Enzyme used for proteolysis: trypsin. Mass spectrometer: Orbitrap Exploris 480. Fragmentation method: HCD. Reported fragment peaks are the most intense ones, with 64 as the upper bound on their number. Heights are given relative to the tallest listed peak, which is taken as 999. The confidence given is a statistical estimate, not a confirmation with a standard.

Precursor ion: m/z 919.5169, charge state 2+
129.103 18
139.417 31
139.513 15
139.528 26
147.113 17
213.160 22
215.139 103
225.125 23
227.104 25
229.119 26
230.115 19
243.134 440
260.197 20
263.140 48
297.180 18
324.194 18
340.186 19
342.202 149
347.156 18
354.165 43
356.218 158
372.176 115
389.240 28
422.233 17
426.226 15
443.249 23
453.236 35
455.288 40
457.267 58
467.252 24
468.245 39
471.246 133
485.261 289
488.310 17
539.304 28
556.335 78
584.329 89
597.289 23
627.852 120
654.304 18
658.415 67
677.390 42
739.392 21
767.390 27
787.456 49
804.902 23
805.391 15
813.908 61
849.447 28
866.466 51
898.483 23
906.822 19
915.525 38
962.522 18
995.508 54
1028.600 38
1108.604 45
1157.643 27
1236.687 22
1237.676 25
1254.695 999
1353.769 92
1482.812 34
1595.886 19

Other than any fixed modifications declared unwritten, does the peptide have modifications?
No.

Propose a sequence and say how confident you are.
LELEVPELQEGLVELK
Confidence: 0.99

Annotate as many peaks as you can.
{"129.103": "y1-H2O", "147.113": "y1", "213.160": "internal LV", "215.139": "a2", "225.125": "b2-H2O", "227.104": "internal PE", "229.119": "internal EV", "243.134": "b2", "260.197": "y2", "324.194": "internal LEV-H2O", "340.186": "internal PEL", "342.202": "internal LEV", "354.165": "internal ELE-H2O", "356.218": "b3", "372.176": "internal ELE", "389.240": "y3", "455.288": "internal LVEL", "457.267": "a4", "467.252": "b4-H2O", "468.245": "internal PELQ", "471.246": "internal ELEV", "485.261": "b4", "488.310": "y4", "556.335": "a5", "584.329": "b5", "597.289": "internal PELQE", "627.852": "y11^2+", "658.415": "y6", "677.390": "y12^2+", "787.456": "y7", "898.483": "y8-NH3", "1028.600": "y9", "1157.643": "y10", "1236.687": "y11-H2O", "1237.676": "y11-NH3", "1254.695": "y11", "1353.769": "y12", "1482.812": "y13", "1595.886": "y14"}

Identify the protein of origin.
Transcription termination/antitermination protein NusA (nusA, A0A1M6B4K7, Desulfofundulus thermosubterraneus), residues 208 to 223.

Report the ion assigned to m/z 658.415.
m/z 658.415 is labelled y6, which refers to the last 6 residues (GLVELK), charge 1+.

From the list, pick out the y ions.
y1, y2, y3, y4, y6, y7, y9, y10, y11, y12, y13 and y14.